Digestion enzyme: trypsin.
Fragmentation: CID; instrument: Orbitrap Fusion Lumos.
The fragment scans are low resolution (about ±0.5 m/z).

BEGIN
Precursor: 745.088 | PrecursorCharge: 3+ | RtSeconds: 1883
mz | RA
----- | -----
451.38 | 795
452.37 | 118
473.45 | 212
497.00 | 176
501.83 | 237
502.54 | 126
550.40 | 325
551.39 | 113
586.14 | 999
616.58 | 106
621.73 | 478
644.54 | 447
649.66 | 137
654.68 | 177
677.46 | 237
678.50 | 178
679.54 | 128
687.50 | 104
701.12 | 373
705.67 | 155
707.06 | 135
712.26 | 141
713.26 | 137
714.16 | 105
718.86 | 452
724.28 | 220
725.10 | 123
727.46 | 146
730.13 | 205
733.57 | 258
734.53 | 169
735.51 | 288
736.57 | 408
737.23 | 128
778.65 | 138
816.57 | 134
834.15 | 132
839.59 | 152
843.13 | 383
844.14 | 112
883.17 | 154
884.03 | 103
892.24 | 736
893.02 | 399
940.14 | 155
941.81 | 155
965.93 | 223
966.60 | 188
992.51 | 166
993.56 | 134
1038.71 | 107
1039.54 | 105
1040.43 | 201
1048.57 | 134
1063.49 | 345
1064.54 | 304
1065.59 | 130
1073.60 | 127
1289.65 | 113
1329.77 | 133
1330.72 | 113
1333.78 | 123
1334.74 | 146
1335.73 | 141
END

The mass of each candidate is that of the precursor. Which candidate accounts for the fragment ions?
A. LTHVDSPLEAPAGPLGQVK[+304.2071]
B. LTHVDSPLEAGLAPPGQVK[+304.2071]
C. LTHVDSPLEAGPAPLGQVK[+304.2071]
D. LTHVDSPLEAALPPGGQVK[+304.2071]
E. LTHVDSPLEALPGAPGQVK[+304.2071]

A
b and y ions matched to peaks: 18 for A, 14 for B, 15 for C, 13 for D and 16 for E.

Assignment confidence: 0.99
Matched peaks: [(451.38, "y1"), (452.37, "y1 isotope"), (473.45, "y6(2+)"), (497.00, "b9(2+)"), (501.83, "y7(2+)"), (550.40, "y2"), (551.39, "y2 isotope"), (586.14, "y9(2+)"), (616.58, "b12(2+)"), (621.73, "y10(2+)"), (678.50, "y3"), (735.51, "y4"), (778.65, "b16(2+)"), (883.17, "b18-18(2+) or y15-18(2+)"), (892.24, "y15(2+) or b18(2+)"), (941.81, "y16(2+)"), (992.51, "b9"), (993.56, "b9 isotope"), (1063.49, "b10"), (1073.60, "y8")]